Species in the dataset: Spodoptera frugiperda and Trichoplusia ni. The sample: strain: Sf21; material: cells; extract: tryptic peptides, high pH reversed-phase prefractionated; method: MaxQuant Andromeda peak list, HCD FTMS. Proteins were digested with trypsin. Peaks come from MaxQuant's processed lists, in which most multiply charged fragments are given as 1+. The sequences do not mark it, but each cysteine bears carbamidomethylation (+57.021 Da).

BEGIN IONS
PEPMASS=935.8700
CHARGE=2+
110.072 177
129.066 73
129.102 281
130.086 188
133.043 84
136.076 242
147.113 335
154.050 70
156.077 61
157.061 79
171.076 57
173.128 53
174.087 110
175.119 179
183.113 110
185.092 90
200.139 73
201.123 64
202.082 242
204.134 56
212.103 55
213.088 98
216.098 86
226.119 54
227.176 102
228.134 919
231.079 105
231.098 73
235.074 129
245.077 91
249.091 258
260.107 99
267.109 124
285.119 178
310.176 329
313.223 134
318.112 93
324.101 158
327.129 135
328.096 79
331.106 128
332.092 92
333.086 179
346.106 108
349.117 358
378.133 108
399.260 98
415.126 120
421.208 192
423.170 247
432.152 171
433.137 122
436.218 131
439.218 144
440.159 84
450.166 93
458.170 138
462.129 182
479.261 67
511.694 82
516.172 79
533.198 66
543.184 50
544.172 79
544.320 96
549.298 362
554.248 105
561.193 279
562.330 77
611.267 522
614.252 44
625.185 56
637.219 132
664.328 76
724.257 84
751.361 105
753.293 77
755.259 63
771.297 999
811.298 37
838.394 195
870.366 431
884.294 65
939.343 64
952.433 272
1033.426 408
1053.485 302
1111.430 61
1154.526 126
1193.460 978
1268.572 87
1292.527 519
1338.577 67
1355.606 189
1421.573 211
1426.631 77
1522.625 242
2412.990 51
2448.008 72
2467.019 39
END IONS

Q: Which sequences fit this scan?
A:
  NSM(ox)TEVCYVCGDEYK, almost certain, 99%

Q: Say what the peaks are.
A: y1 at 147.11; y2 at 310.18; y3 at 439.22; y4 at 554.25; y5 at 611.27; y6 at 771.30; y7 at 870.37; y8 at 1033.43; y9 at 1193.46; y10 at 1292.53; y11 at 1421.57; y12 at 1522.63; b2 at 202.08; b3 at 349.12; b4 at 450.17; y1-18 at 129.10; y1-17 at 130.09; y3-18 at 421.21; y6-18 at 753.29; b3-64 at 285.12; b3-18 at 331.11; b3-17 at 332.09; b4-18 at 432.15; b4-17 at 433.14; b5-18 at 561.19; a2 at 174.09; int TE-18 at 213.09; int M(ox)T-18 at 231.08; int TE at 231.10; int SM(ox) at 235.07; int DE at 245.08; int M(ox)T at 249.09; int VC at 260.11; int CY at 324.10; int CGD at 333.09; int M(ox)TE at 378.13; int VCY at 423.17; int CGDE at 462.13; C(cam) immonium at 133.04; Y immonium at 136.08

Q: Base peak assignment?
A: The ion y6 accounts for m/z 771.297: the last 6 residues (CGDEYK), charge 1+.

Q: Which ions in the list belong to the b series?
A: b2, b3 and b4.